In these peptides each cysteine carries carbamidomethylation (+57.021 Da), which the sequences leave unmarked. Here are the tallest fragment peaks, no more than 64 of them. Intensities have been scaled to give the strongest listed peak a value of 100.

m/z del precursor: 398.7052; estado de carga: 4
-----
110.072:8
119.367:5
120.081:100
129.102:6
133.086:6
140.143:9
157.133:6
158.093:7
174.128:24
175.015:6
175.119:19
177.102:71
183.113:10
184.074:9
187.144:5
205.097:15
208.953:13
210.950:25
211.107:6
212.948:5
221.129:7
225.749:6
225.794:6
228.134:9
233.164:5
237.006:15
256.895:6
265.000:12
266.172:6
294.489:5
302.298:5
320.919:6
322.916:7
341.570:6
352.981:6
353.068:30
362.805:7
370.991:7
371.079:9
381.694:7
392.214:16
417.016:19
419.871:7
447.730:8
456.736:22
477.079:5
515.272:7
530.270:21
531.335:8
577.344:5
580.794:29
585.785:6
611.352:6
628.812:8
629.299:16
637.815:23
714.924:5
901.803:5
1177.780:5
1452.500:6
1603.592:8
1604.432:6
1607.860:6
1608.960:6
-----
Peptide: GFLNTFEHDSIRR - very strong
Precursor mass error: +0.9 ppm; Matched intensity: 50%; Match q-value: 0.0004; Species: Phaffia rhodozyma
Fragment ions: 120.081 -> F immonium, 177.102 -> a2, 580.794 -> y9^2+, 637.815 -> y10^2+, 456.736 -> y7^2+, 530.270 -> y8^2+, 175.119 -> y1, 392.214 -> y6^2+, 629.299 -> y10-17^2+, 205.097 -> b2, 228.134 -> int(LN), 531.335 -> y4, 628.812 -> y10-18^2+, 110.072 -> H immonium, 447.730 -> y7-18^2+, 158.093 -> y1-17, 266.172 -> y4^2+

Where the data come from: The sample derives from Phaffia rhodozyma. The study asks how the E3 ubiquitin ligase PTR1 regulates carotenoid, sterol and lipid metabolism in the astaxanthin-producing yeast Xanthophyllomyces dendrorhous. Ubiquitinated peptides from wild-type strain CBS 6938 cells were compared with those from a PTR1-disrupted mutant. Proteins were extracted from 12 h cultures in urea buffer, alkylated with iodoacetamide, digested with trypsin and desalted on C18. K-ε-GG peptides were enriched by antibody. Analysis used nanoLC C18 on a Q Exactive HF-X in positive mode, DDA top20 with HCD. Sample details: strain: CBS 6938; material: cells; time: 12 h culture; extract: K-ε-GG ubiquitin remnant peptide enrichment. Digestion protease: trypsin. Fragmentation was carried out by HCD, with Q Exactive HF-X as the instrument.